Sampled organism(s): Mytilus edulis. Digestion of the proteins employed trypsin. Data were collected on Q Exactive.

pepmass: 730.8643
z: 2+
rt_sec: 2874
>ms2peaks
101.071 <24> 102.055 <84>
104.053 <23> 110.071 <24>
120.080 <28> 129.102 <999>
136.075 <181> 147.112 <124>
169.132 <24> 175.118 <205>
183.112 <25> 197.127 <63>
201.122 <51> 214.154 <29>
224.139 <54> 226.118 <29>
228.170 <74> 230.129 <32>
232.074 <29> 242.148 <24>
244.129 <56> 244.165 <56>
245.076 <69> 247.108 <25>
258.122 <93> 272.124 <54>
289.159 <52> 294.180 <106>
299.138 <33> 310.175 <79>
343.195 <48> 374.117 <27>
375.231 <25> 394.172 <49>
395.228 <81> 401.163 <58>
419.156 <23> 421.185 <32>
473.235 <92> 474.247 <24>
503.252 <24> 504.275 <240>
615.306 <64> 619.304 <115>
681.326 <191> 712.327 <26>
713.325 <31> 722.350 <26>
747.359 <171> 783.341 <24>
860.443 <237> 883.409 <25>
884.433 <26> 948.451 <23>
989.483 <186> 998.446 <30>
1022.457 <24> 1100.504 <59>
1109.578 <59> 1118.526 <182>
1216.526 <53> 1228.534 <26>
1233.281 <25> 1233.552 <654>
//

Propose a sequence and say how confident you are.
VKDEELQDSIER - 99%

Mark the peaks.
101.071 -> Q immonium, 102.055 -> E immonium, 175.118 -> y1, 183.112 -> int. SI-H2O, 201.122 -> int. SI, 214.154 -> int. LQ-CO, 228.170 -> b2, 242.148 -> int. LQ, 244.129 -> int. KD, 245.076 -> int. DE, 343.195 -> b3, 374.117 -> int. DEE, 504.275 -> y4, 619.304 -> y5, 681.326 -> y11++, 722.350 -> precursor-NH3++, 747.359 -> y6, 860.443 -> y7, 989.483 -> y8, 1118.526 -> y9, 1216.526 -> y10-NH3, 1233.552 -> y10

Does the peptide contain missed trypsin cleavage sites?
missed=1; after K2.

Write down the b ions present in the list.
b2 and b3.